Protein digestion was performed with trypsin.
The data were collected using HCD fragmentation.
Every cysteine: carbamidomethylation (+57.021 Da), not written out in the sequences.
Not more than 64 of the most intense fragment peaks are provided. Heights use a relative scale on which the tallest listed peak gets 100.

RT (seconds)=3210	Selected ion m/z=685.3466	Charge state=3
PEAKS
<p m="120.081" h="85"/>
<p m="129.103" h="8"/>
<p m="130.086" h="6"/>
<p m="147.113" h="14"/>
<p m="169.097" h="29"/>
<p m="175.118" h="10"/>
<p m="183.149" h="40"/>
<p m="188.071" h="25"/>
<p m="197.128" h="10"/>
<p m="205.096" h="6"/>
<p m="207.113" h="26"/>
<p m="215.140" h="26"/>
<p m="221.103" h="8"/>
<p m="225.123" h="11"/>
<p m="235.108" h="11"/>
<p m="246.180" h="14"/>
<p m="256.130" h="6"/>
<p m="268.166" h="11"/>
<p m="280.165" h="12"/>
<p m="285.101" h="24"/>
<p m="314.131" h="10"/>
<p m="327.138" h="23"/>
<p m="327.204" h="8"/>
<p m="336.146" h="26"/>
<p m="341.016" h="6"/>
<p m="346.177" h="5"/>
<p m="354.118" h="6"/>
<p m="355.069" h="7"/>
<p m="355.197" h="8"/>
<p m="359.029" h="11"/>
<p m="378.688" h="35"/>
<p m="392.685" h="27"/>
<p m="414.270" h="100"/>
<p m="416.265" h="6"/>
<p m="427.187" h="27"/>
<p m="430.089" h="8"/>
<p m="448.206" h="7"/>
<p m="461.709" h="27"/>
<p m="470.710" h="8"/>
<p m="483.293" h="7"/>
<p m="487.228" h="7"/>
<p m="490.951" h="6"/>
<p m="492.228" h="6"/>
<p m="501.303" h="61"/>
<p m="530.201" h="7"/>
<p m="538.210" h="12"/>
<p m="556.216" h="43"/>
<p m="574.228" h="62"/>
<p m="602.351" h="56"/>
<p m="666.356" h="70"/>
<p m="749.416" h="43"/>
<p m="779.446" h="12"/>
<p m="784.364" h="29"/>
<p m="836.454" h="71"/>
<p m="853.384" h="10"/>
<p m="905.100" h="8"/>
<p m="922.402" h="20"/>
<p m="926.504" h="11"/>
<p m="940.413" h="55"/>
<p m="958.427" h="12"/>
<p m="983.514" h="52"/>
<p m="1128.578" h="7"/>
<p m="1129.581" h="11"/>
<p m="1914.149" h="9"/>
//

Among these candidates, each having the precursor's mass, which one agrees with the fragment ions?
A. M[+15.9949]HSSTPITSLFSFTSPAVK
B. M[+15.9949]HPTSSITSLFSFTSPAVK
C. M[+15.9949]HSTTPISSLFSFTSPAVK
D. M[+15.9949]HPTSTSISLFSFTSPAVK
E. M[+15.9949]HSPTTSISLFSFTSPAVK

The peptide is M[+15.9949]HSTTPISSLFSFTSPAVK (C). Count of matched b and y ions: 10 for A, 10 for B, 14 for C, 11 for D and 11 for E.

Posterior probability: 99%
Labelled peaks:
| m/z | ion |
|---|---|
| 414.270 | y(4) |
| 120.081 | Imm-F |
| 836.454 | y(8) |
| 574.228 | b(5) |
| 501.303 | y(5) |
| 602.351 | y(6) |
| 940.413 | b(9)-18 |
| 983.514 | y(9) |
| 556.216 | b(5)-18 |
| 749.416 | y(7) |
| 784.364 | b(7) |
| 169.097 | internal-PA |
| 392.685 | b(7)(2+) |
| 336.146 | b(6)(2+) |
| 207.113 | internal-FS-28 |
| 285.101 | b(2) |
| 327.138 | b(6)-18(2+) |
| 246.180 | y(2) |
| 147.113 | y(1) |
| 958.427 | b(9) |
| 235.108 | internal-FS |
| 268.166 | internal-PAV |
| 853.384 | b(8)-18 |
| 129.103 | y(1)-18 |
| 470.710 | b(9)-18(2+) |
| 355.197 | internal-SPAV |
| 221.103 | b(2)-64 |
| 483.293 | y(5)-18 |
| 256.130 | internal-SPA |
| 130.086 | y(1)-17 |
| 354.118 | b(3)-18 |